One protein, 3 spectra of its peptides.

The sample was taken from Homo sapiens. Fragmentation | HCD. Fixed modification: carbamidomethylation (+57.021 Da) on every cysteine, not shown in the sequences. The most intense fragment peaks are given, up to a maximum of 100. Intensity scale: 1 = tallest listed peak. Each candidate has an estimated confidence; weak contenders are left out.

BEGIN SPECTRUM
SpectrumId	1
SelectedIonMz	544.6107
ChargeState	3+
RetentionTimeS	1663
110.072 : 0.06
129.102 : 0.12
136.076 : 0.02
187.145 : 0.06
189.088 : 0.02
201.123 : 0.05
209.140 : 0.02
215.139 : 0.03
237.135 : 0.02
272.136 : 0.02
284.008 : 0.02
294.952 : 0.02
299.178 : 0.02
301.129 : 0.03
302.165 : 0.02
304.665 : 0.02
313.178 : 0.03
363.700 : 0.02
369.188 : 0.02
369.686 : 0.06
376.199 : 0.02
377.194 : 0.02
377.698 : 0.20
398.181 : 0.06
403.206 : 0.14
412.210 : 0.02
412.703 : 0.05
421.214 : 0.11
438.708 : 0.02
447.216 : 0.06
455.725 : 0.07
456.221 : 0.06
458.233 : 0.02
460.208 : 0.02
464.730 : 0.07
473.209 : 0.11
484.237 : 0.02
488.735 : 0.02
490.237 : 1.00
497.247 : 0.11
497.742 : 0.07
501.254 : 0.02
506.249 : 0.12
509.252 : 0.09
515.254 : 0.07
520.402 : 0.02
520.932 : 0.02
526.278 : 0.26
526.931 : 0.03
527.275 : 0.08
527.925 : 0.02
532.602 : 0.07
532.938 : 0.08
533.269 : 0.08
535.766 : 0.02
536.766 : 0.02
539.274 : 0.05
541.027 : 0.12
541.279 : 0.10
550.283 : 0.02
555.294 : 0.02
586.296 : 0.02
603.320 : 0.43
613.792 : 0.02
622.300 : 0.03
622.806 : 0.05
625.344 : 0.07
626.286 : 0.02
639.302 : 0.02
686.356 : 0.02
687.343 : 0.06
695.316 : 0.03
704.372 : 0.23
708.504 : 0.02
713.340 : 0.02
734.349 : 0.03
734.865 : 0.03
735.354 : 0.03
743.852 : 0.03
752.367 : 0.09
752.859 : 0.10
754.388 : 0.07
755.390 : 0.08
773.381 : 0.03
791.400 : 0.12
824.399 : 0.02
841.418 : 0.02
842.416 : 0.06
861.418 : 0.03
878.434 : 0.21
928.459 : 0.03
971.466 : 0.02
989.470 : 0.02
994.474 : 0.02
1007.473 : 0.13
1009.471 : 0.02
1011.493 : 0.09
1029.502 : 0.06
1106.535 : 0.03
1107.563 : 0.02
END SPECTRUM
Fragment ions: 403.206 is y_3+; 490.237 is y_4+; 603.320 is y_5+; 302.165 is y_5++; 704.372 is y_6+; 791.400 is y_7+; 878.434 is y_8+; 1007.473 is y_9+; 1106.535 is y_10+; 622.300 is y_11++; 752.367 is y_13++; 526.278 is b_4+; 625.344 is b_5+; 313.178 is b_5++; 754.388 is b_6+; 377.698 is b_6++; 841.418 is b_7+; 421.214 is b_7++; 928.459 is b_8+; 464.730 is b_8++; 1029.502 is b_9+; 515.254 is b_9++; 272.136 is y_2-NH3+; 473.209 is y_4-NH3+; 586.296 is y_5-NH3+; 686.356 is y_6-H2O+; 687.343 is y_6-NH3+; 773.381 is y_7-H2O+; 861.418 is y_8-NH3+; 989.470 is y_9-H2O+; 613.792 is y_11-NH3++; 695.316 is y_12-NH3++; 743.852 is y_13-NH3++; 509.252 is b_4-NH3+; 304.665 is b_5-NH3++; 369.188 is b_6-NH3++; 824.399 is b_7-NH3+; 412.210 is b_7-H2O++; 412.703 is b_7-NH3++; 455.725 is b_8-H2O++; 456.221 is b_8-NH3++; 1011.493 is b_9-H2O+; 506.249 is b_9-H2O++; 187.145 is internal TL-CO; 189.088 is internal ST; 201.123 is internal LS; 209.140 is internal HV-CO; 215.139 is internal TL; 237.135 is internal HV; 301.129 is internal YH; 398.181 is internal PYH; 497.247 is internal PYHV; 110.072 is immonium H; 136.076 is immonium Y
Best match: KPYHVESSTLSNRN
Conf.: 99%
Competing matches: -

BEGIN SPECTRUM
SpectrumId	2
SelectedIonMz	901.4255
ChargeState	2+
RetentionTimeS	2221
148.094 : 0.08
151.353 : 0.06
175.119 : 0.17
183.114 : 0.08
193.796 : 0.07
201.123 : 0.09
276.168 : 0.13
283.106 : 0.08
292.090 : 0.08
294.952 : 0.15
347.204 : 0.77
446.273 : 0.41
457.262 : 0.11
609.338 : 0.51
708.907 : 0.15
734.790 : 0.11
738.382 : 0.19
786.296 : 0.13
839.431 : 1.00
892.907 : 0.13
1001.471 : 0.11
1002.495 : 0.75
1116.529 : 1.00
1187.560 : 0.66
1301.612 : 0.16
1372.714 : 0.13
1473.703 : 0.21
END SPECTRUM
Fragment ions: 175.119 is y_1+; 276.168 is y_2+; 347.204 is y_3+; 446.273 is y_4+; 609.338 is y_5+; 738.382 is y_6+; 839.431 is y_7+; 1002.495 is y_8+; 1116.529 is y_9+; 1187.560 is y_10+; 1301.612 is y_11+; 201.123 is b_2+; 183.114 is b_2-H2O+; 892.907 is prec-NH3++
Best match: LSEGNNANYTEYVATR
Conf.: 99%
Competing matches: -

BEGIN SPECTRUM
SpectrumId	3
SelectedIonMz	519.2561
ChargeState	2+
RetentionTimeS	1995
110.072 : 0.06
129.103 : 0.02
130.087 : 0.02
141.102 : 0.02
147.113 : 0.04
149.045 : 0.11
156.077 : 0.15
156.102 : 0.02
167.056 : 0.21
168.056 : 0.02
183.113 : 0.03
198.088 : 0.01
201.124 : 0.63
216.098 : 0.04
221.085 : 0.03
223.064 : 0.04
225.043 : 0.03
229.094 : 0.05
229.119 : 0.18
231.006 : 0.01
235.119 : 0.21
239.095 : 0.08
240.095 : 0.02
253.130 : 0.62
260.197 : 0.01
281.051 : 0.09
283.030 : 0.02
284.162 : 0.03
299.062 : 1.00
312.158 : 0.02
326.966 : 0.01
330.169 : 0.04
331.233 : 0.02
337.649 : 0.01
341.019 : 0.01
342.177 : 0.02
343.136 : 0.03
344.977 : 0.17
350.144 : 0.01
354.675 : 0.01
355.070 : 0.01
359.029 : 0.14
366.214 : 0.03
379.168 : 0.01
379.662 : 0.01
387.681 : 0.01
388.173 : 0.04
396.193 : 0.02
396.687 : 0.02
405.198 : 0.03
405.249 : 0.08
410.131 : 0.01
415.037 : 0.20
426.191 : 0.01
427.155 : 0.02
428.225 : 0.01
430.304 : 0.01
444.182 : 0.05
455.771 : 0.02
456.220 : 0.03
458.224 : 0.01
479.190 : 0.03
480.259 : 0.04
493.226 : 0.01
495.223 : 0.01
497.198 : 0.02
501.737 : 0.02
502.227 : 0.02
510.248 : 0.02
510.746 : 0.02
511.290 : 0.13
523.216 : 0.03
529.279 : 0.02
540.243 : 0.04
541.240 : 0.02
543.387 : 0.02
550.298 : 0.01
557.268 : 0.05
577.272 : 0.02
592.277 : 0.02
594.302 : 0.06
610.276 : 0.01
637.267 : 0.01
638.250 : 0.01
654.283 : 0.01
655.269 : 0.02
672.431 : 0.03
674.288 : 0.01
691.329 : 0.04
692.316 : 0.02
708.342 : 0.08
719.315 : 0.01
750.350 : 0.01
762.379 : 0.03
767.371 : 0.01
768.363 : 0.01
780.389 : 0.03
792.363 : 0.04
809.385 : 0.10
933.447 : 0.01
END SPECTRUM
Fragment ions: 156.077 is y_1+; 253.130 is y_2+; 366.214 is y_3+; 480.259 is y_4+; 594.302 is y_5+; 708.342 is y_6+; 354.675 is y_6++; 809.385 is y_7+; 405.198 is y_7++; 229.119 is b_2+; 330.169 is b_3+; 235.119 is y_2-H2O+; 577.272 is y_5-NH3+; 792.363 is y_7-NH3+; 396.193 is y_7-H2O++; 396.687 is y_7-NH3++; 312.158 is b_3-H2O+; 540.243 is b_5-H2O+; 654.283 is b_6-H2O+; 655.269 is b_6-NH3+; 767.371 is b_7-H2O+; 201.124 is a_2+; 510.248 is prec-H2O++; 510.746 is prec-NH3++; 342.177 is internal NNI; 343.136 is internal NNN; 444.182 is internal TNNN; 456.220 is internal NNNI; 110.072 is immonium H
Best match: DLTNNNIPH
Conf.: 99%
Competing matches: -

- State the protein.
  Cyclin-dependent kinase-like 5 (CDKL5, O76039).

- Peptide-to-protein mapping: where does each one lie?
  LSEGNNANYTEYVATR (160-175), KPYHVESSTLSNRN (314-327), DLTNNNIPH (396-404).

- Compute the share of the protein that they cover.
  39 of the 960 residues, or 4%.